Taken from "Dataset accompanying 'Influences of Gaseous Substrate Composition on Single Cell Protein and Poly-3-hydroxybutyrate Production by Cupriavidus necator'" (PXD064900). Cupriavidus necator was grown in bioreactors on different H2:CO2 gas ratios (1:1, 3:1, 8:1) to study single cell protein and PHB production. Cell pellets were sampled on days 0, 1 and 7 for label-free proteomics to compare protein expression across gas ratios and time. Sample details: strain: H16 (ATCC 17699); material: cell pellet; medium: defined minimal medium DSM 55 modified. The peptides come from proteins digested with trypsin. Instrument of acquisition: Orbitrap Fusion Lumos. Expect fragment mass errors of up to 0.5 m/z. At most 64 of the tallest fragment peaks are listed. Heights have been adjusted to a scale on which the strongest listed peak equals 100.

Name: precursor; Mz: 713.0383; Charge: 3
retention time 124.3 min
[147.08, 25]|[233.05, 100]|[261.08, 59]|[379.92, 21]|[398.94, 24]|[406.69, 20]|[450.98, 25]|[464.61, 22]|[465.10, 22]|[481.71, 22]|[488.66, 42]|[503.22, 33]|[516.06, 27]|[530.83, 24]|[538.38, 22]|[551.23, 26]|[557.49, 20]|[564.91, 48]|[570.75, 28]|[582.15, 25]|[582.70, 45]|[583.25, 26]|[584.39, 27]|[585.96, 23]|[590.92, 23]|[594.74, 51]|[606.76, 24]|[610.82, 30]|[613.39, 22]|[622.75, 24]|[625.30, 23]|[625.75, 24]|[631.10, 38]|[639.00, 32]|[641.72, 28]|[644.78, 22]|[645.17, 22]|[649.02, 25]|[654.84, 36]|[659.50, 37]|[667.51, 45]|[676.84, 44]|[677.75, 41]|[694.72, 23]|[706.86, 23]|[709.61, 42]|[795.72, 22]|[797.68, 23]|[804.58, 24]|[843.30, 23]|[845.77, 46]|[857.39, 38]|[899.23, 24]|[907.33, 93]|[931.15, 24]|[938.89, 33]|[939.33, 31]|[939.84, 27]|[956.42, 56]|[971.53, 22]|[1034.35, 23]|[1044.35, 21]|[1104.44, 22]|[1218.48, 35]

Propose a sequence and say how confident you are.
FLADKPNGLFDM(+15.99)QDVLGLK (prob. 0.99)

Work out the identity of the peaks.
* 147.08 = y1
* 233.05 = a2
* 261.08 = b2
* 676.84 = y12++
* 843.30 = b8
* 845.77 = y15++
* 938.89 = y17++
* 956.42 = b9
* 1034.35 = y9
* 1218.48 = b11

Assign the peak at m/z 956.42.
Ion b9 is the peak at m/z 956.42: the first 9 residues (FLADKPNGL), charge 1+.

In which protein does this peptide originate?
4-hydroxy-tetrahydrodipicolinate reductase (dapB, Q0K705), residues 247 to 265.